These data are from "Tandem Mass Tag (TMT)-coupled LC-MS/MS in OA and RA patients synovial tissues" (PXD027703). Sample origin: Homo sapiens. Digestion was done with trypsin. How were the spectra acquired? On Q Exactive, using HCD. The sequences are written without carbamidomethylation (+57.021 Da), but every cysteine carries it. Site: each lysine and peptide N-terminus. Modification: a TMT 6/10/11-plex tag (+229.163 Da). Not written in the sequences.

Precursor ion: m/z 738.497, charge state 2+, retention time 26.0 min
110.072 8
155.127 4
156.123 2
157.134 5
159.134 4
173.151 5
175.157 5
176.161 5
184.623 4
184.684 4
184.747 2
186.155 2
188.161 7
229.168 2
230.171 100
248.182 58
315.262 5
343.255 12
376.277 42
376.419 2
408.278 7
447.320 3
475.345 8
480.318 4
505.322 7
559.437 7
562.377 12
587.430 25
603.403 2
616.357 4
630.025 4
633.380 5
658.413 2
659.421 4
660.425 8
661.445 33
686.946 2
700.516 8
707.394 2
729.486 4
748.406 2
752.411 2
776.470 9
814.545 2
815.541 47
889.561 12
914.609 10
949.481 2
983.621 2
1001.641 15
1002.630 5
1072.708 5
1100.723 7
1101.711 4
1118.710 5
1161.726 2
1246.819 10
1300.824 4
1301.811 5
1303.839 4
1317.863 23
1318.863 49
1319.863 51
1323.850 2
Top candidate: KLDVSVK (99%)
Modifications: only the fixed ones; Chemical formula: C59[13C]12H125N12[15N]3O17; Calculated monoisotopic mass: 1474.9691 Da; Bonds covered: 6 of 6; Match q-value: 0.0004; Source protein: Extended synaptotagmin-1 (ESYT1, Q9BSJ8); Precursor neutral mass: 1474.979 Da
Annotated peaks: 230.171 whole tag | 376.277 y1 | 475.345 y2 | 559.437 a1 | 562.377 y3 | 587.430 b1 | 661.445 y4 | 700.516 b2 | 729.486 precursor-H2O++ | 776.470 y5 | 815.541 b3 | 889.561 y6 | 914.609 b4 | 1001.641 b5